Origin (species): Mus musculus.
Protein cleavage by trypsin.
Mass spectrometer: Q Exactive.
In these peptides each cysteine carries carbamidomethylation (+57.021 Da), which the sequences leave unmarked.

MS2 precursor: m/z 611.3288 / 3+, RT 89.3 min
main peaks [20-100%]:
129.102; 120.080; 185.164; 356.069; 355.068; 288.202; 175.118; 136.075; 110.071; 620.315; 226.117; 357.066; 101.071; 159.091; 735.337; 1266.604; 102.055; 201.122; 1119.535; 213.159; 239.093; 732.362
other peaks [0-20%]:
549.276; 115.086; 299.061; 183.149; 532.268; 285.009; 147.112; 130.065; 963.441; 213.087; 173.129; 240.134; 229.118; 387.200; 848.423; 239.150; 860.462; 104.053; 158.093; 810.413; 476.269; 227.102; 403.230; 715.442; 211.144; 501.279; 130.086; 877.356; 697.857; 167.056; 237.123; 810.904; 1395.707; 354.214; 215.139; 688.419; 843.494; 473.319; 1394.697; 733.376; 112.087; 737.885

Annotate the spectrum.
[(175.118, "y1 +R"), (549.276, "y4 +STW"), (620.315, "y5 +A"), (735.337, "y6 +D"), (848.423, "y7 +L"), (963.441, "y8 +D"), (1119.535, "y10 +GV"), (1266.604, "y11 +F"), (1394.697, "y12 +K"), (697.857, "y12^2"), (810.413, "y14^2 +PQ"), (213.159, "b2 +VL"), (158.093, "y1-NH3"), (185.164, "a2"), (354.214, "int PQK"), (501.279, "int PQKF"), (101.071, "immonium Q"), (112.087, "immonium R-NH3"), (120.080, "immonium F"), (159.091, "immonium W")]

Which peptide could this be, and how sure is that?
VLPQKFGVDLDASTWR
Match confidence: almost certain, 99%

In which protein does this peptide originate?
Trifunctional purine biosynthetic protein adenosine-3 (Gart, Q64737), residues 693 to 708.

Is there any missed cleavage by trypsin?
The chain stayed uncut after K5, which makes 1.

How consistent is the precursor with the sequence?
Calculated m/z: 611.3282; error: +0.9 ppm.

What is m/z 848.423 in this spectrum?
m/z 848.423 is identified as y7, representing the last 7 residues (LDASTWR), charge 1+.